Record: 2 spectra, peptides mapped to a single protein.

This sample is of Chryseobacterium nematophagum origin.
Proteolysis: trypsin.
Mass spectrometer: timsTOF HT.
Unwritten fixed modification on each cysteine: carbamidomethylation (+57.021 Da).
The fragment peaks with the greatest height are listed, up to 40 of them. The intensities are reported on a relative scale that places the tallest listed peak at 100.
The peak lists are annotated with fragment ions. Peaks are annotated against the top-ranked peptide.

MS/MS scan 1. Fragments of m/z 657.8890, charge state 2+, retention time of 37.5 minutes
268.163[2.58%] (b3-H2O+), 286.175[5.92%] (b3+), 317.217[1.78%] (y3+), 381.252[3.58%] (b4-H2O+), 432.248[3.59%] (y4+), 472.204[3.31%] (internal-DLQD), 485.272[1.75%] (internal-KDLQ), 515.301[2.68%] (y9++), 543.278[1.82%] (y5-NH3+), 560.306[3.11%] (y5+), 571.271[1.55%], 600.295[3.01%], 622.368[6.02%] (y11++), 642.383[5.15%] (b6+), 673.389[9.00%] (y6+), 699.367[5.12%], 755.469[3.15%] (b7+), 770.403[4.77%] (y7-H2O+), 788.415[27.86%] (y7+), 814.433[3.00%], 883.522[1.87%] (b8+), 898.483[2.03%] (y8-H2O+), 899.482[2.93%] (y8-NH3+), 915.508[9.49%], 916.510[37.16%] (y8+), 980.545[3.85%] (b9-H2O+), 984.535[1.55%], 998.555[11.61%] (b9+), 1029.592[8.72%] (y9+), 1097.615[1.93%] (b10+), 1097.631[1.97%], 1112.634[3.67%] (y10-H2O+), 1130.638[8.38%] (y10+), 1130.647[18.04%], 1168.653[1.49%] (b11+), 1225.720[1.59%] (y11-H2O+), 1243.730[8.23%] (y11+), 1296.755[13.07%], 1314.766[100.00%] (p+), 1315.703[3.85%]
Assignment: ALTIKDLQDVAK
Reliability: confident
Other contenders: none close

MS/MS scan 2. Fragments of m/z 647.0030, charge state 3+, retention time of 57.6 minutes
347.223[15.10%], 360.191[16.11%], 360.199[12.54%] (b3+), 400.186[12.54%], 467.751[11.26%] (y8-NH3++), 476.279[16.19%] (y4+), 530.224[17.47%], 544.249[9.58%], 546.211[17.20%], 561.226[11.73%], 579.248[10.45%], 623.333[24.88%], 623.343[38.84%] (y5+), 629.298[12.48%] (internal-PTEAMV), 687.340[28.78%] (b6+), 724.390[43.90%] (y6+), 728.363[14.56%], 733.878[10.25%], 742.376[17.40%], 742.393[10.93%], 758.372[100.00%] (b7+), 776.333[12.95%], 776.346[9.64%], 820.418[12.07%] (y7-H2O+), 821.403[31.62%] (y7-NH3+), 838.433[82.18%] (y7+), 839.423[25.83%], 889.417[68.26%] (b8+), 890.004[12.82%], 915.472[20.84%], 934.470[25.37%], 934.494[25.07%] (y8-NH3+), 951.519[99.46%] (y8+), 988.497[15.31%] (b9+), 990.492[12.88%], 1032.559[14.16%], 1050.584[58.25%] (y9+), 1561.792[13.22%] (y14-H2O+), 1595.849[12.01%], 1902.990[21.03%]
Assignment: VIM(ox)PTEAMVLNTFESIK
Reliability: confident
Other contenders: none close

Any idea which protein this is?
Insulinase family protein (D1632_06190, A0A3M7L9I9).

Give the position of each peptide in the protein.
VIMPTEAMVLNTFESIK (465-481), ALTIKDLQDVAK (903-914).

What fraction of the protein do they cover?
The protein has 952 residues and they cover 29 of them (3%).